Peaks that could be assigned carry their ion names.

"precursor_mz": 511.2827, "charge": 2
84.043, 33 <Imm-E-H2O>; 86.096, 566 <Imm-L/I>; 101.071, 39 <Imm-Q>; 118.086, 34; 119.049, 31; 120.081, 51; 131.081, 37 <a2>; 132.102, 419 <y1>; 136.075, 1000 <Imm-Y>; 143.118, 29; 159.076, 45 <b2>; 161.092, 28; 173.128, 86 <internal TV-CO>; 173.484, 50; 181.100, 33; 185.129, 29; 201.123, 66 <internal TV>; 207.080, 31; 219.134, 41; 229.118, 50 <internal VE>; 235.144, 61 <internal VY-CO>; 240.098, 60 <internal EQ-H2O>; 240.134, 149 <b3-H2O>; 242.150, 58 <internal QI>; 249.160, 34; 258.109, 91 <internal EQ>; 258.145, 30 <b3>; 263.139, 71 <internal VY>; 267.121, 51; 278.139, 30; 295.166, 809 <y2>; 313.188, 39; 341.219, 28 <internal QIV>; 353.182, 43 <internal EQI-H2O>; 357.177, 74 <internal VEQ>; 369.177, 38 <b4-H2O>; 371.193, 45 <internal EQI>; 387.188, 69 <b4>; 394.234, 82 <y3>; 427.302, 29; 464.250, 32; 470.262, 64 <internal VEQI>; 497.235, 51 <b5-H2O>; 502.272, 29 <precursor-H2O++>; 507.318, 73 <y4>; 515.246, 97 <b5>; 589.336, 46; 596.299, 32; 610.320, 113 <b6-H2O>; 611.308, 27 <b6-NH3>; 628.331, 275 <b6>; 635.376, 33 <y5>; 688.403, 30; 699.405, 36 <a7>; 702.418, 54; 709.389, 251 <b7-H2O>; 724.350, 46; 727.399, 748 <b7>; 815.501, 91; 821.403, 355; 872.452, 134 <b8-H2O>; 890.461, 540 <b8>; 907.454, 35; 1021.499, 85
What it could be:
  GTVEQIVYL: 0.99
Modifications: none | Theoretical neutral mass: 1020.5492 Da | Share of listed intensity explained: 83% | Cleavages seen: 7 of 8 | Protein: Importin subunit alpha-1 (KPNA2, P52292) | Location: 408-416 | Organism: Homo sapiens | Neutral mass: 1020.551 Da | Stretches of unproven order: G1-T2

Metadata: Species sampled: Homo sapiens. Sample conditions: run type: fraction series; strain: SK-N-MC expressing HLA-A*02:01; material: cells; health: Ewing sarcoma; treatment: untreated; extract: HLA class I peptides (bb7.2 immunoprecipitation); fraction: 5. No protease step here; the peptides were measured undigested. Acquisition was done on Orbitrap Fusion.